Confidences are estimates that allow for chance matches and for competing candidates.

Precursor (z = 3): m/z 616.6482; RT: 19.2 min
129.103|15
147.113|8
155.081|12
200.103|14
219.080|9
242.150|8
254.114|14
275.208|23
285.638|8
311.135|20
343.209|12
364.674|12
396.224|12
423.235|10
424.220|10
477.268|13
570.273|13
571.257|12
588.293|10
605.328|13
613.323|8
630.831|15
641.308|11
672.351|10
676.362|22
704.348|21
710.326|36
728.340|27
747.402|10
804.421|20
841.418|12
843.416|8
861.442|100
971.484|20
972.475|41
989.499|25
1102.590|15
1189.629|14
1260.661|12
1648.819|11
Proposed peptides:
- QAAGLM(+15.99)ASLQGGAAQSDKK - 0.99
Elemental formula: C75H130N24O28S | Calculated mass: 1846.9207 Da | Matched intensity: 82% | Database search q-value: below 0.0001 | Species: Sordaria macrospora | Measured neutral mass: 1846.923 Da | Residues whose order the peaks leave open: Q1-A2, A3-L5, A7-S8, S16-D17
Labelled peaks:
129.103|15 y1-H2O
147.113|8 y1
155.081|12 ?
200.103|14 b2
219.080|9 internal M(+15.99)A
242.150|8 internal LQ
254.114|14 b3-NH3
275.208|23 y2
285.638|8 ?
311.135|20 b4-NH3
343.209|12 ?
364.674|12 ?
396.224|12 ?
423.235|10 b5-H2O
424.220|10 b5-NH3
477.268|13 y4
570.273|13 b6-H2O
571.257|12 b6-NH3
588.293|10 y5-NH3
605.328|13 y5
613.323|8 ?
630.831|15 y13(2+)
641.308|11 b7-H2O
672.351|10 y14-CH4SO(2+)
676.362|22 y6
704.348|21 y14(2+)
710.326|36 ?
728.340|27 b8-H2O
747.402|10 y7
804.421|20 y8
841.418|12 b9-H2O
843.416|8 ?
861.442|100 y9
971.484|20 y10-H2O
972.475|41 y10-NH3
989.499|25 y10
1102.590|15 y11
1189.629|14 ?
1260.661|12 y13
1648.819|11 y17

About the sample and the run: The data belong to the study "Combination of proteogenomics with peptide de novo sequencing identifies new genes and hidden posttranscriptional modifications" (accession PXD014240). Source organism: Sordaria macrospora. Sample details: strain: R19027 (wild type); genotype: wild type; genome: PRJNA391581; material: mycelium; time: 7 days; medium: BMM liquid medium; method: trypsin digestion, pH 8. The digest was prepared with trypsin.